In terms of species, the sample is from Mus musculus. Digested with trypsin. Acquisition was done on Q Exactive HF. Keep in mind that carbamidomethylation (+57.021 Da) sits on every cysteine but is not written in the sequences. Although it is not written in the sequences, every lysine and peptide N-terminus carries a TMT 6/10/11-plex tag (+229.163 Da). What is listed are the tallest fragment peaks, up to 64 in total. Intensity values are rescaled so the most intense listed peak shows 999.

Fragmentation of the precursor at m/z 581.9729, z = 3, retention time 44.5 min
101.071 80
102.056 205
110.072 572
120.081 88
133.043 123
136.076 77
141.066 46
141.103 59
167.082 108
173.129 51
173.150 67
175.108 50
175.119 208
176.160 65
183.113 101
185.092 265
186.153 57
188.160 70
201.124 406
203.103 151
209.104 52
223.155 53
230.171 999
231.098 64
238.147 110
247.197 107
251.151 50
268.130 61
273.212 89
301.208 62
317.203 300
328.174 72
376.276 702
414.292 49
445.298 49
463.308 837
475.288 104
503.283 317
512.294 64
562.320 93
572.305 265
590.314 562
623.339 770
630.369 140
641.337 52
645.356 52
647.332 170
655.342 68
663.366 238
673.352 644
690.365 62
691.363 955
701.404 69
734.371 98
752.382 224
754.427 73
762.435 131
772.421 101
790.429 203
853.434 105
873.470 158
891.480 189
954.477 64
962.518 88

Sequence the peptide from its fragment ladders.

Precursor m/z = 581.9729, charge = 3+, neutral mass = 1742.897 Da.

y-ion series, C-terminus onward, starting at 19.018 (water plus a proton):
y1 376.276: +357.258 = K(+229.16)
y2 463.308: +87.032 = S
y3 623.339: +160.031 = C(+57.02)
y4 752.382: +129.043 = E
y5 853.434: +101.052 = T
y6 954.477: +101.043 = T
From: last y ion; to: whole peptide (MH+); difference: 789.43 = an open gap

The b ions, taken from the N-terminus, build up from a proton (1.007):
b1 317.203: +316.196 = S with the terminal +229.16
b2 503.283: +186.080 = W
b3 590.314: +87.031 = S
b4 691.363: +101.049 = T
b5 790.429: +99.066 = V
b6 891.480: +101.051 = T

The matching sequence is SWSTVTTECSK, which has a calculated mass of 1742.891 Da.

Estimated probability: 0.99
Peak labels:
m/z 102.06: imm(E)
m/z 133.04: imm(C(cam))
m/z 173.13: int TV-CO
m/z 175.11: int TT-CO
m/z 183.11: int TV-H2O
m/z 185.09: int TT-H2O
m/z 201.12: int TV
m/z 203.10: int TT
m/z 223.16: y2-H2O(2+)
m/z 230.17: cleaved tag
m/z 231.10: int TE
m/z 317.20: b1
m/z 376.28: y1
m/z 445.30: y2-H2O
m/z 463.31: y2
m/z 475.29: a2
m/z 503.28: b2
m/z 562.32: a3
m/z 572.31: b3-H2O
m/z 590.31: b3
m/z 623.34: y3
m/z 663.37: a4
m/z 673.35: b4-H2O
m/z 691.36: b4
m/z 734.37: y4-H2O
m/z 752.38: y4
m/z 762.44: a5
m/z 772.42: b5-H2O
m/z 790.43: b5
m/z 853.43: y5
m/z 873.47: b6-H2O
m/z 891.48: b6
m/z 954.48: y6